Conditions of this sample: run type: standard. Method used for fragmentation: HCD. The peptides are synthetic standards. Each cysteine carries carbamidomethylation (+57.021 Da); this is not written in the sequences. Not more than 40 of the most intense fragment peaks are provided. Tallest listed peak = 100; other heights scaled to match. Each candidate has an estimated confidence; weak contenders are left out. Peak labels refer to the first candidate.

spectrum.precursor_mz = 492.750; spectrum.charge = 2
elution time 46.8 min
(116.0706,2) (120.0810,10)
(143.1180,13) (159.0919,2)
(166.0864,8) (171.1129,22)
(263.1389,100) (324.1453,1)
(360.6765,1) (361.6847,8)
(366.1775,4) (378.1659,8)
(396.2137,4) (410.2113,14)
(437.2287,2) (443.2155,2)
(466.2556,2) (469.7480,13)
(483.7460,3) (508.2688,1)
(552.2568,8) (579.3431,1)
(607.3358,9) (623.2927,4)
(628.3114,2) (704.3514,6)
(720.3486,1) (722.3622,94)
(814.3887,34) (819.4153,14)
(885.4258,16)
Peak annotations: [(166.0864, "y1 +F"), (263.1389, "y2 +P"), (378.1659, "y3 +D"), (628.3114, "y5 +HI"), (814.3887, "y6 +W"), (885.4258, "y7 +A"), (443.2155, "y7++"), (171.1129, "b2 +VA"), (607.3358, "b5 +WHI"), (722.3622, "b6 +D"), (361.6847, "b6++"), (819.4153, "b7 +P"), (410.2113, "b7++"), (704.3514, "b6-H2O"), (143.1180, "a2"), (579.3431, "a5"), (483.7460, "precursor-H2O++"), (324.1453, "int WH"), (366.1775, "int HID"), (437.2287, "int WHI"), (508.2688, "int AWHI"), (552.2568, "int WHID"), (120.0810, "Imm-F"), (159.0919, "Imm-W")]
Proposed peptide: VAWHIDPF
Probability: 99%
Modifications: none
Matched intensity: 93%
Backbone bonds with an ion: 6 of 7
Residues whose order the peaks leave open: H4-I5